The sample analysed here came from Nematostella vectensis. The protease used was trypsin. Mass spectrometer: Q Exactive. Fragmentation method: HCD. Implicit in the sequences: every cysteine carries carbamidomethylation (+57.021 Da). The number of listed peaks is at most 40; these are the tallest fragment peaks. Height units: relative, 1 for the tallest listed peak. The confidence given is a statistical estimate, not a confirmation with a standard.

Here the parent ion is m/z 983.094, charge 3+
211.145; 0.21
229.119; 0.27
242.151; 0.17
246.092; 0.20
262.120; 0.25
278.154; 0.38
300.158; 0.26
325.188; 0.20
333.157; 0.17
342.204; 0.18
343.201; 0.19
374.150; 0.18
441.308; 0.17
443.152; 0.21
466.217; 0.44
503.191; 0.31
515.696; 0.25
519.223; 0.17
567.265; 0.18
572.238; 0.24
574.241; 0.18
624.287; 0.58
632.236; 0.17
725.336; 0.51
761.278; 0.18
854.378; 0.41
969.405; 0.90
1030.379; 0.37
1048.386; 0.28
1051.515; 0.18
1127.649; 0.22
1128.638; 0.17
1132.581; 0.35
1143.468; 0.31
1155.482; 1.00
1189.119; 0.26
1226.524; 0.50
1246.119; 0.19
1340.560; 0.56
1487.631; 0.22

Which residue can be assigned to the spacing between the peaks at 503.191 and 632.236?
Delta = 129.045; match: glutamate (E) (residue mass 129.043).

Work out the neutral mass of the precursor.
Computed: 2946.260 Da. Method: (m/z − 1.00728) × 3.

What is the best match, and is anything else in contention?
MNQEEEEGTIIDAFNAWDETGTGMMK - 99%

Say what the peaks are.
y2: 278.154
y4: 466.217
y5: 567.265
y6: 624.287
y7: 725.336
y8: 854.378
y9: 969.405
y10: 1155.482
y11: 1226.524
y12: 1340.560
y13: 1487.631
b2: 246.092
b3: 374.150
b4: 503.191
b5: 632.236
b6: 761.278
b9: 1048.386
b9-H2O: 1030.379
b10-H2O: 1143.468
internal ID: 229.119
internal FN: 262.120
internal IDA: 300.158
internal AFN: 333.157
internal IID: 342.204